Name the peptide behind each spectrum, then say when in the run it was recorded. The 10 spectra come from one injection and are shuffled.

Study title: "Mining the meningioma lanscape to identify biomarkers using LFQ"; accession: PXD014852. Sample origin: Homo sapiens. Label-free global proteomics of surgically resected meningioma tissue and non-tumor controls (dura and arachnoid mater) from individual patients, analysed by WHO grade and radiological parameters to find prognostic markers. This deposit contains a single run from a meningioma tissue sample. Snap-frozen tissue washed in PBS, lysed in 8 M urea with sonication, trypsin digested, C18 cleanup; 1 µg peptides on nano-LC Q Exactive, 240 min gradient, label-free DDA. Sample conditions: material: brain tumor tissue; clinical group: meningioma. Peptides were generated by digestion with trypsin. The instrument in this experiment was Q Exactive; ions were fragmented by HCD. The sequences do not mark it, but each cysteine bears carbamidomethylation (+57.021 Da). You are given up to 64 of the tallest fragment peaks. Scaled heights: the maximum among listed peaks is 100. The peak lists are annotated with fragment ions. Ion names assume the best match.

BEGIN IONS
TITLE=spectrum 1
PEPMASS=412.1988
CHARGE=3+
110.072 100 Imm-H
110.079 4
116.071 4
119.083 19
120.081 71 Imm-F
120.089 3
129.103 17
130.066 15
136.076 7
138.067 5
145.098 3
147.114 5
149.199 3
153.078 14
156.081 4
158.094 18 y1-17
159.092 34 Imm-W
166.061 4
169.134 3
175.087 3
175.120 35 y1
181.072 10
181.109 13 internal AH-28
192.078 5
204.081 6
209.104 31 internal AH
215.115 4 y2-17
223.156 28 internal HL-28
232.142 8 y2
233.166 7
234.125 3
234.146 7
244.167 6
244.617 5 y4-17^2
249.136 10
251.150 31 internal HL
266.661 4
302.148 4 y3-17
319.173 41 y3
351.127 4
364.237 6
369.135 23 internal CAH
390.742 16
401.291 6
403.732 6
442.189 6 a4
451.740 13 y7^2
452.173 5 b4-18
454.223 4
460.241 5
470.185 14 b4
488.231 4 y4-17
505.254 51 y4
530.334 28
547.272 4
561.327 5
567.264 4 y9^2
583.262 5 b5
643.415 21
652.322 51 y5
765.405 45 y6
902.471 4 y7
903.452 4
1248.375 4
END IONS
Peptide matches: {"TCAHLFWSGR": 0.99}
RT: 39.2 min

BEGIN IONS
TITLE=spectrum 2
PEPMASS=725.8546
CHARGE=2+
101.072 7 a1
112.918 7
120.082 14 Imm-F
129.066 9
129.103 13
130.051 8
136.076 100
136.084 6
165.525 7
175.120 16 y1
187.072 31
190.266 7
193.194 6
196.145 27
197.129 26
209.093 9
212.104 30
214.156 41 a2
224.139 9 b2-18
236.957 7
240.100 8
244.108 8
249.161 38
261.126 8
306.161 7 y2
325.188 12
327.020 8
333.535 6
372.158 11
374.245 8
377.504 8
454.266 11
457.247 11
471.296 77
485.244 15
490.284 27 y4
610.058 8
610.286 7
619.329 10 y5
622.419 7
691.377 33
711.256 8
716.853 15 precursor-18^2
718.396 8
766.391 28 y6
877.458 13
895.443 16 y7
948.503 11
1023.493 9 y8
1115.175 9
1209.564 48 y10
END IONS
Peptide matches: {"QIGEQEFEALMR": 0.99}
RT: 120.2 min

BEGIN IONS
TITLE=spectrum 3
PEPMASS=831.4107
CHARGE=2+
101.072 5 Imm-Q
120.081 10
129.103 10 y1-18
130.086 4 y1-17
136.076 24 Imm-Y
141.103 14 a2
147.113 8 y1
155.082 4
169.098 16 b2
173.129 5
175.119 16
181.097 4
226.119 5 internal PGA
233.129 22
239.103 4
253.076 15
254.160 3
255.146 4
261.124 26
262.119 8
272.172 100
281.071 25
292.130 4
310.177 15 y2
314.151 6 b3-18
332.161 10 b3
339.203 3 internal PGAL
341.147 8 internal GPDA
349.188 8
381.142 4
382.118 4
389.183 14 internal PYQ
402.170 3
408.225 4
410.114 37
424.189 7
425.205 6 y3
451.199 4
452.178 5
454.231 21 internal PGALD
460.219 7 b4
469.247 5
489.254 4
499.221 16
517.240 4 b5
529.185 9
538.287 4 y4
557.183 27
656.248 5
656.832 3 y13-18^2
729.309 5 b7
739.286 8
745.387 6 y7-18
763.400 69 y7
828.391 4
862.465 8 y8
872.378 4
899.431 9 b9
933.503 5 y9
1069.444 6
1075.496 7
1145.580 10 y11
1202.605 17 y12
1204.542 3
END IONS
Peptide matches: {"APYQGPDAVPGALDYK": 0.99}
RT: 74.5 min

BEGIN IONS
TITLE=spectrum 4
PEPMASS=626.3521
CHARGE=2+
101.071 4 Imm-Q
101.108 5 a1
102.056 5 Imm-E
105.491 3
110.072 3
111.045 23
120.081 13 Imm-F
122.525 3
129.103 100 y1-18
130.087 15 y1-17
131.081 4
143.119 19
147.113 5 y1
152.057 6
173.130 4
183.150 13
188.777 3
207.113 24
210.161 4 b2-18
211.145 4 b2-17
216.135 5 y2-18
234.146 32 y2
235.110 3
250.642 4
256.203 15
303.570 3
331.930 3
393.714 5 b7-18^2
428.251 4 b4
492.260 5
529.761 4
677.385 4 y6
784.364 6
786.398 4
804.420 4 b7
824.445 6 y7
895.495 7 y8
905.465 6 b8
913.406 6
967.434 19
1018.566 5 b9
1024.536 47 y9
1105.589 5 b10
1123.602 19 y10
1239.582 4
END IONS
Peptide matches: {"KVEAFQTTISK": 0.99}
RT: 22.7 min

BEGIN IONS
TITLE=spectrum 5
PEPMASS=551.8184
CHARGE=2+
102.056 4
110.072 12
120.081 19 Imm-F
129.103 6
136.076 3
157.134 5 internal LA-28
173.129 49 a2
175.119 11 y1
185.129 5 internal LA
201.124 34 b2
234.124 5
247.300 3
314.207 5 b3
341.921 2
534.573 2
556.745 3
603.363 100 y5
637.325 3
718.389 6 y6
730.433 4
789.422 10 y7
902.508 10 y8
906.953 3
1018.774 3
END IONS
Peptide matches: {"SLLADPAFIR": 0.99}
RT: 103.6 min

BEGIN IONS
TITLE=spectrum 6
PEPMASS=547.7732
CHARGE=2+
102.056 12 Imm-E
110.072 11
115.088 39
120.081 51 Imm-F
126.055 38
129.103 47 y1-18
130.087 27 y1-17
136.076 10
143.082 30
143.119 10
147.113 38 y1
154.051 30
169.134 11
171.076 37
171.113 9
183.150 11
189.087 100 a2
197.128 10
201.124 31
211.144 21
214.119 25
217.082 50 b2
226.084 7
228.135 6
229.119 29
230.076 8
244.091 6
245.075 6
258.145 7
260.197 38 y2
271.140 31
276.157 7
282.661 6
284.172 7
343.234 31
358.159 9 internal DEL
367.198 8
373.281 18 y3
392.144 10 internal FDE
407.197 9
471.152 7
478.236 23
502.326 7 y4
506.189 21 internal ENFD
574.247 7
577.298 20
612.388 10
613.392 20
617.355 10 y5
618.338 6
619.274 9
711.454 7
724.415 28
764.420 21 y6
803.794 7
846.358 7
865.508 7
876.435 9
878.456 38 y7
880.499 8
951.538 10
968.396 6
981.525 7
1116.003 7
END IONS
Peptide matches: {"SENFDELLK": 0.99}
RT: 77.8 min

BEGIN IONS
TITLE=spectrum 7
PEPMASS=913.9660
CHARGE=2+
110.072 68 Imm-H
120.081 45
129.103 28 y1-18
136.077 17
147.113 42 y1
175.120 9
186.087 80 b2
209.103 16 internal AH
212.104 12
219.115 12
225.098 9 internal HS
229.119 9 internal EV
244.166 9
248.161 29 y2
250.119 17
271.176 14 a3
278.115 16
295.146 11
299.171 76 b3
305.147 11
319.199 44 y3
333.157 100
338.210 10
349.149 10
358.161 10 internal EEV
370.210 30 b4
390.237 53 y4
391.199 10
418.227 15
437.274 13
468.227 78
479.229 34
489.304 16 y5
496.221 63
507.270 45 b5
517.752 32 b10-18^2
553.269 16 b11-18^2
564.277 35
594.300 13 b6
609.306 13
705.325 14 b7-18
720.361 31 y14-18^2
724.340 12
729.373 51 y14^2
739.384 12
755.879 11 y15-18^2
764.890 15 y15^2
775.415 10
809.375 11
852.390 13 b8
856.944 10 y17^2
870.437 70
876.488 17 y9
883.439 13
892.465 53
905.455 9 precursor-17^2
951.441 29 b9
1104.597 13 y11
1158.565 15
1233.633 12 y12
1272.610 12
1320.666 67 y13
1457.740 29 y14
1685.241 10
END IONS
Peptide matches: {"[Carbamyl]-AALAHSEEVTASQVAATK": 0.85}
RT: 66.9 min

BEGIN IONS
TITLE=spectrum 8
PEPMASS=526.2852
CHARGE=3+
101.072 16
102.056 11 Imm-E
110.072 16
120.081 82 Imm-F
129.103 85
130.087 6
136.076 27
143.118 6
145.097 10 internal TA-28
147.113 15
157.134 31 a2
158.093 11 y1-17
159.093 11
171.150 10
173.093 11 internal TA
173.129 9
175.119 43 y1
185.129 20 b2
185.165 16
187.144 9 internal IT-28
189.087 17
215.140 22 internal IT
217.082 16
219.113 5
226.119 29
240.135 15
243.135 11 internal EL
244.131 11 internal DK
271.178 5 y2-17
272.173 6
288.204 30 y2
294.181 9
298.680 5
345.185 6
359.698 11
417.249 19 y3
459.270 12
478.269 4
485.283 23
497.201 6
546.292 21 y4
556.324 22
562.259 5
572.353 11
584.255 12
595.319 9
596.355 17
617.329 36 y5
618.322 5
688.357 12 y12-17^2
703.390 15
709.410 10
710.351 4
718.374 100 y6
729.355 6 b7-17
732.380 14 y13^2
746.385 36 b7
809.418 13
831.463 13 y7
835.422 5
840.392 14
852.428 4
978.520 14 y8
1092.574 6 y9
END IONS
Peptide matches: {"LAGDKNFITAEELR": 0.99}
RT: 56.3 min

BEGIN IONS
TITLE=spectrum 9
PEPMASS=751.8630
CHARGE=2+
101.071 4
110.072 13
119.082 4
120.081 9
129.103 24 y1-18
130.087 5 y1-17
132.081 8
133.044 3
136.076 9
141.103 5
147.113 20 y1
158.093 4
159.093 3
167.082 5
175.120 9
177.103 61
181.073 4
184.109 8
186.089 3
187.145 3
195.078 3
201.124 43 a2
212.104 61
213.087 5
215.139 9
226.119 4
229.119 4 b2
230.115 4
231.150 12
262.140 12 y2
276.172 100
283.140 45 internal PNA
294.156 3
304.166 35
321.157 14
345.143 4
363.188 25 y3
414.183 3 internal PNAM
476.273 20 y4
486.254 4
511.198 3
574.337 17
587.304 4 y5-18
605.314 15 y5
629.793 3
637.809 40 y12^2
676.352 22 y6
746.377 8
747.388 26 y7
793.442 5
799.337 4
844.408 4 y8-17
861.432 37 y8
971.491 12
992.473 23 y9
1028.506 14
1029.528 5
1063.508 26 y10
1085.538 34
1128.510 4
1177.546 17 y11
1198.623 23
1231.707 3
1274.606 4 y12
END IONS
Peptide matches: {"DLPNAMNAAEITDK": 0.99}
RT: 80.2 min

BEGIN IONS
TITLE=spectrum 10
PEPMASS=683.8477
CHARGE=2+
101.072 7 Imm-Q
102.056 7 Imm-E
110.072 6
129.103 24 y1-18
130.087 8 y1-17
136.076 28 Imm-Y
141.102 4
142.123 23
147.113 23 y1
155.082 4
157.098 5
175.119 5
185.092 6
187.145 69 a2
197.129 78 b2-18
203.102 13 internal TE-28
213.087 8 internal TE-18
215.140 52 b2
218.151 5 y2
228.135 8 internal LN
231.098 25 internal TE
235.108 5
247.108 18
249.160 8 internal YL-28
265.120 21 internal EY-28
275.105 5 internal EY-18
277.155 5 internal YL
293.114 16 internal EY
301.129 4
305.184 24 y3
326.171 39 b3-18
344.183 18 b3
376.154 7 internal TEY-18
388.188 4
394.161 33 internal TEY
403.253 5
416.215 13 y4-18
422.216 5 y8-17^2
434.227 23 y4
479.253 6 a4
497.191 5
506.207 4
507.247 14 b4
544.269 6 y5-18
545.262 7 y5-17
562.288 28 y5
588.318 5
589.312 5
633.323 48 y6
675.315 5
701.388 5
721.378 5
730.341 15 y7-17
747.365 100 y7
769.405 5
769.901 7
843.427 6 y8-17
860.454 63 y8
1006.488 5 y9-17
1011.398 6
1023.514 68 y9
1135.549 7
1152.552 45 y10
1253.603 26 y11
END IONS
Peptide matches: {"ITEYLNAQESAK": 0.99}
RT: 30.7 min